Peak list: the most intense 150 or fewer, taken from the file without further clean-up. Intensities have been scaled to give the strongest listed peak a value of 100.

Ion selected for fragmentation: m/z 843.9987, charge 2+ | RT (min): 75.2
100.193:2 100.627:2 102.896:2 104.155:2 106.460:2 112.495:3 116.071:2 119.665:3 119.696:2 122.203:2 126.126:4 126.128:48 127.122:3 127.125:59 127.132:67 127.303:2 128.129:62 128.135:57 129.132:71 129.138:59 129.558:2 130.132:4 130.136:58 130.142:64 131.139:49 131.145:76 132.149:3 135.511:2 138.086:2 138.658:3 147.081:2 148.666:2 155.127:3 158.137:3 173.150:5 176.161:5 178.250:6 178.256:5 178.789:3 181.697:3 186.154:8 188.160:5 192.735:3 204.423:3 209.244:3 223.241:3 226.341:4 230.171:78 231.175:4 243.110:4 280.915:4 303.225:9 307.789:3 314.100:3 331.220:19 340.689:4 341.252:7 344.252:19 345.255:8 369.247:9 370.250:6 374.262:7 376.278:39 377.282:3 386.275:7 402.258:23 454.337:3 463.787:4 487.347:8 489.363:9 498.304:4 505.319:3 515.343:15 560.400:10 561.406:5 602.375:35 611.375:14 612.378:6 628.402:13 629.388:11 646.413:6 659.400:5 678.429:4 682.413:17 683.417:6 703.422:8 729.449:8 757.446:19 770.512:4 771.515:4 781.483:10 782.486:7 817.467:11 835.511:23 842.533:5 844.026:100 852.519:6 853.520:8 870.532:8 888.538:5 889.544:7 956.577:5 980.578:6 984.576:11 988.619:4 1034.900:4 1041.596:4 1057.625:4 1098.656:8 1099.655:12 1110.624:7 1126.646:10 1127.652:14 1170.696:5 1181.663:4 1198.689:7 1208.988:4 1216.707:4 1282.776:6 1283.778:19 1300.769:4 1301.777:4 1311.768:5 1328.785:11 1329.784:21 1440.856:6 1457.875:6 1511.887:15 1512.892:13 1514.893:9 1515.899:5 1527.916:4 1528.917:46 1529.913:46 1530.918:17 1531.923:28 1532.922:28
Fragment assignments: 376.28 -> y1, 505.32 -> y2, 602.38 -> y3, 703.42 -> y4, 817.47 -> y5, 331.22 -> b1, 402.26 -> b2, 515.34 -> b3, 629.39 -> b4, 757.45 -> b5, 870.53 -> b6, 984.58 -> b7, 611.38 -> b4-H2O, 852.52 -> b6-H2O, 303.23 -> a1, 374.26 -> a2, 487.35 -> a3, 729.45 -> a5, 842.53 -> a6, 956.58 -> a7, 230.17 -> cleaved tag, 126.13 -> reporter ion, 126.13 -> reporter ion, 127.12 -> reporter ion, 127.13 -> reporter ion, 127.13 -> reporter ion, 128.13 -> reporter ion, 128.14 -> reporter ion, 129.13 -> reporter ion, 129.14 -> reporter ion, 130.13 -> reporter ion, 130.14 -> reporter ion, 130.14 -> reporter ion, 131.14 -> reporter ion, 131.15 -> reporter ion, 132.15 -> reporter ion isotope, 231.18 -> cleaved tag isotope, 377.28 -> y1 isotope, 612.38 -> b4-H2O isotope
Match: [TMT6plex]-TALNQLNTPEK[TMT6plex] (very high)
Modified residues: a TMT 6/10/11-plex tag on the N-terminus and a TMT 6/10/11-plex tag on K11
Formula: C68[13C]8H129N17[15N]2O23
Precursor error: +6.6 ppm
Explained intensity: 56%
Cleavages seen: 10 of 10
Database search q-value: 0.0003
Protein: Type II secretion system protein E (Dhaf_3555, B8FQB2)
Residues: 344-354
Species: Desulfitobacterium hafniense
Cleavage: one end was not made by the enzyme
Order not shown by the fragments: none

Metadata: Taxonomy: Desulfitobacterium hafniense DCB-2. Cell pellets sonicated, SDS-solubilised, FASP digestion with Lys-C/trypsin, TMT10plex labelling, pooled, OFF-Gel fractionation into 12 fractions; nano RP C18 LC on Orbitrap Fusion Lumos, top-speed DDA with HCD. Sample details: strain: DCB-2; material: cells; extract: OFF-Gel peptide fraction; fraction: 07. Proteolytic enzyme: trypsin. Which instrument and fragmentation? Orbitrap Fusion Lumos and HCD.